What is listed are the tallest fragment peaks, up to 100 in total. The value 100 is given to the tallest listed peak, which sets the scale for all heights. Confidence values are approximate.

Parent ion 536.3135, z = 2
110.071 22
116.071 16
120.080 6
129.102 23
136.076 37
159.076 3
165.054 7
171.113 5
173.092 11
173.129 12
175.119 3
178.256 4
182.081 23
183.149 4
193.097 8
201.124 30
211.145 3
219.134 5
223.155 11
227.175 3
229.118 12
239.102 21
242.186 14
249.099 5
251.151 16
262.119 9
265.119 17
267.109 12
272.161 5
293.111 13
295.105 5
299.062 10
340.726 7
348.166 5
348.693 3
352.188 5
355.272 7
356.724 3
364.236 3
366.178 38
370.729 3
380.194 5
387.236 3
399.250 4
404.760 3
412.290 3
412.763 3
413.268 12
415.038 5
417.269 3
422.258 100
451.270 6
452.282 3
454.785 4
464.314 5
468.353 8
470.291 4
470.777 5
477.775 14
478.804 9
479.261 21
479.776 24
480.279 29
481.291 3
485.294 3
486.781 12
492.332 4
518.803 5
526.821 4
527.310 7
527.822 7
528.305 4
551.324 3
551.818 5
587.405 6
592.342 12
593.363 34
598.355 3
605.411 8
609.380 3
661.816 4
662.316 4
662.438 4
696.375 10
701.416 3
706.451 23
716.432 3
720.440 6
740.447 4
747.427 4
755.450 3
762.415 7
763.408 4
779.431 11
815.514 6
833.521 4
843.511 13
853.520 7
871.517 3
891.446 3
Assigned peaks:
- immonium H, 110.071
- immonium Y, 136.076
- int. IG, 171.113
- y1, 182.081
- a2, 201.124
- int. HI-CO, 223.155
- int. IL, 227.175
- b2, 229.118
- y2, 239.102
- int. LK, 242.186
- int. EH-H2O, 249.099
- int. HI, 251.151
- int. EH, 267.109
- b3-H2O, 348.166
- y3, 352.188
- int. ILK, 355.272
- int. HIL, 364.236
- b3, 366.178
- int. EHI, 380.194
- int. LKIG, 412.290
- b7^2, 417.269
- y7^2, 422.258
- int. ILKI, 468.353
- y8-H2O^2, 477.775
- b4, 479.261
- y4, 480.279
- y8^2, 486.781
- int. HILK, 492.332
- precursor-H2O^2, 527.310
- b5, 592.342
- y5, 593.363
- y6, 706.451
- b6, 720.440
- b7-H2O, 815.514
- b7, 833.521
- y7, 843.511
Potential peptides: {"VEHILKIGY": "99%"}
Modifications: none
Chemical formula: C51H82N12O13
Calculated monoisotopic mass: 1070.6124 Da
Intensity explained: 59%
Backbone bonds with an ion: 8 of 8
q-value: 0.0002
Source protein: Cytosolic 5'-nucleotidase 3A (NT5C3A, Q9H0P0)
Organism: Homo sapiens
Neutral mass: 1070.612 Da
Residues whose order the peaks leave open: none

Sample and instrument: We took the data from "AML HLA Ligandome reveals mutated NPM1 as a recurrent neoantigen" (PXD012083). This one is from Homo sapiens. Conditions of this sample: clinical group: acute myeloid leukemia; extract: HLA-bound peptides (immunoprecipitation). The analysis was done without digesting the sample with a protease. Frag. method: HCD.